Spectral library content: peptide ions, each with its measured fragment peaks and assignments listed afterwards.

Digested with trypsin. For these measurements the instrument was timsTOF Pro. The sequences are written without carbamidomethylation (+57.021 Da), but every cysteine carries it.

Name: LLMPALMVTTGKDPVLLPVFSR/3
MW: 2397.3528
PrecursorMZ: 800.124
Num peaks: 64
227.173 32 b2
358.213 30 b3
358.228 15
453.437 15
508.345 15
509.273 15
512.292 15 internal PALMV
551.018 24
574.561 15
576.523 14
579.843 16
592.327 16
605.338 233 y5
611.953 15
612.913 16
615.348 15
622.314 16
627.937 17
629.807 19
629.847 16
639.383 18 b6
647.431 15
648.366 14
649.406 18
654.957 16
657.846 17
662.421 14
664.389 31 y12^2
664.882 22
666.879 19
681.396 31
681.722 64
685.479 16
687.404 14
697.292 15
702.614 15
716.036 14
718.419 95 y6
765.430 39 y14^2
765.958 15
790.000 25
791.665 14
795.394 16
814.979 29 y15^2
817.476 22
818.955 14
831.507 52 y7
848.994 15
852.361 21
860.357 16
880.987 39
925.519 14
938.036 21
950.019 16
972.553 93 y18^2
1027.630 23 y9
1095.058 14
1142.656 31 y10
1323.731 37
1420.787 26
1567.857 59 b15
2041.148 999 y19
2172.181 471 y20
2286.274 56
Match confidence: 0.99